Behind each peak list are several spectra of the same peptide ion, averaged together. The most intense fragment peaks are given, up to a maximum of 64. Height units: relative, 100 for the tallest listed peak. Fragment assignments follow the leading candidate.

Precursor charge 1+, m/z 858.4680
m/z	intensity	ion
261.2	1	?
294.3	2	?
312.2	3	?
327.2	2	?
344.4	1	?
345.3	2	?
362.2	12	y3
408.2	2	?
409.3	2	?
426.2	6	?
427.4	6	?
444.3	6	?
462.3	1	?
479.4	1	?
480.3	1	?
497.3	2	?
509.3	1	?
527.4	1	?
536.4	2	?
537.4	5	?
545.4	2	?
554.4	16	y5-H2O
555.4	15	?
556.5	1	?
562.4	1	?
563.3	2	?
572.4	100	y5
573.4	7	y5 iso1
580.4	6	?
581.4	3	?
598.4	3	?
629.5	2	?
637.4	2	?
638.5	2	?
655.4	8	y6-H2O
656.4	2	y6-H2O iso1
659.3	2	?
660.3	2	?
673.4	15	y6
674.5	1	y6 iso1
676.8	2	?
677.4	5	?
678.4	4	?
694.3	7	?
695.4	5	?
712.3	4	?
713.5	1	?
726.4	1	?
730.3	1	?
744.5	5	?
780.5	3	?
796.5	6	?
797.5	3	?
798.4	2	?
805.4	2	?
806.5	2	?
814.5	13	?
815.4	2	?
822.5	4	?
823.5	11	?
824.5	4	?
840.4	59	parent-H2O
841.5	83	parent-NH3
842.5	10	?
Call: NATPITNK (confidence 99%)
Mods: none
Calculated monoisotopic mass: 857.4607 Da
Order not shown by the fragments: N1-A2, P4-I5, T6-K8

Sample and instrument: Biological source: Escherichia coli. Spectra were acquired by CID fragmentation. Expect fragment mass errors of up to 0.5 m/z.